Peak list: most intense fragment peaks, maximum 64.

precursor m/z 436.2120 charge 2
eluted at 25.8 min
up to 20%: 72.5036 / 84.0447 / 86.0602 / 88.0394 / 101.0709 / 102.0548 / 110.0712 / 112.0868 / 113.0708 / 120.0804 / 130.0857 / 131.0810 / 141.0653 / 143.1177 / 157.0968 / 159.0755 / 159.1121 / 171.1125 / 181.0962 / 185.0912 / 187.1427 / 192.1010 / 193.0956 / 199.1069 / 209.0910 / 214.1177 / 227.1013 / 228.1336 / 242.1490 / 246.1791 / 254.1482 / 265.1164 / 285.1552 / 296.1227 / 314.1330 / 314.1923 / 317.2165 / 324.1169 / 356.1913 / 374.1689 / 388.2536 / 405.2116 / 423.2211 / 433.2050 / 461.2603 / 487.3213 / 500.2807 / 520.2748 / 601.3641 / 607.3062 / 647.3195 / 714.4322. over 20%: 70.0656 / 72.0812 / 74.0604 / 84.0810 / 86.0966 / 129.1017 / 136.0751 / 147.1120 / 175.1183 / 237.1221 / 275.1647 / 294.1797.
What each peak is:
- 147.1120: y1 +K
- 294.1797: y2 +F
- 423.2211: y3 +E
- 520.2748: y4 +P
- 607.3062: y5 +S
- 265.1164: b2 +TY
- 129.1017: y1-H2O
- 130.0857: y1-NH3
- 405.2116: y3-H2O
- 74.0604: a1
- 237.1221: a2
- 296.1227: internal-SPE-H2O
- 314.1330: internal-SPE
- 374.1689: internal-PEF
- 70.0656: imm(P)
- 84.0447: imm(E-H2O)
- 84.0810: imm(K-NH3)
- 102.0548: imm(E)
- 120.0804: imm(F)
- 136.0751: imm(Y)
Top candidate: TYSPEFK - very high
Formula: C41H58N8O13; Calculated mass: 870.4123 Da; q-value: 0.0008; Protein match: Phytoene synthase (crtB, A0A0K2GA75); Location: 198-204; Species: Nitrospira moscoviensis; Observed mass: 870.409 Da; Order taken from the database: T1-Y2
Probable co-eluting peptide: GTLNVAAVK [z=2] - b2 159.0755, y2 246.1791, y3 317.2165, y4 388.2536, y5 487.3213, y6 601.3641

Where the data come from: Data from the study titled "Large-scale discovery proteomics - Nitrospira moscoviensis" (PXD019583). organism=Nitrospira moscoviensis. Sample conditions: run type: fraction series; strain: M-1; genome: NZ_CP011801.1; material: cells; medium: NOB mineral salts medium with nitrite; setting: membrane bioreactor, steady state; extract: soluble protein fraction, high pH reversed-phase fractionated; fraction: high pH fraction 3. The peptides come from proteins digested with trypsin. MS/MS acquired on Q Exactive.